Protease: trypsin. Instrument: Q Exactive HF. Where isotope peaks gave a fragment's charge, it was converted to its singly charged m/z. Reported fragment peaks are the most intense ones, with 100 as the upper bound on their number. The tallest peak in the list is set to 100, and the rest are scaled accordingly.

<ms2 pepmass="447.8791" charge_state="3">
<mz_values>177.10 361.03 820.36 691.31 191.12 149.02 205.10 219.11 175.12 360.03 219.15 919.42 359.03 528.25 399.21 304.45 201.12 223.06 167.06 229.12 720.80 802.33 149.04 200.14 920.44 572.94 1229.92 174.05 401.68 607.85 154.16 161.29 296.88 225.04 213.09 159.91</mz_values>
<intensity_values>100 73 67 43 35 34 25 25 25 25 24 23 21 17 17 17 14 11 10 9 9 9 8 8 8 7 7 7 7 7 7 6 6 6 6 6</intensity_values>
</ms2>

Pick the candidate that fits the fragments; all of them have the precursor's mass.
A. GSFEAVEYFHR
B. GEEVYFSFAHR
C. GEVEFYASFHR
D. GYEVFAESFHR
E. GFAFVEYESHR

GFAFVEYESHR, choice E. b and y ions matched to peaks: 1 for A, 1 for B, 1 for C, 1 for D and 7 for E.

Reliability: very high
Interpreted peaks: 175.12 -> y(1), 399.21 -> y(3), 528.25 -> y(4), 691.31 -> y(5), 820.36 -> y(6), 919.42 -> y(7), 205.10 -> b(2), 401.68 -> y(6)-H2O²⁺, 177.10 -> a(2), 191.12 -> internal FA-CO, 201.12 -> internal VE-CO, 219.11 -> internal FA, 229.12 -> internal VE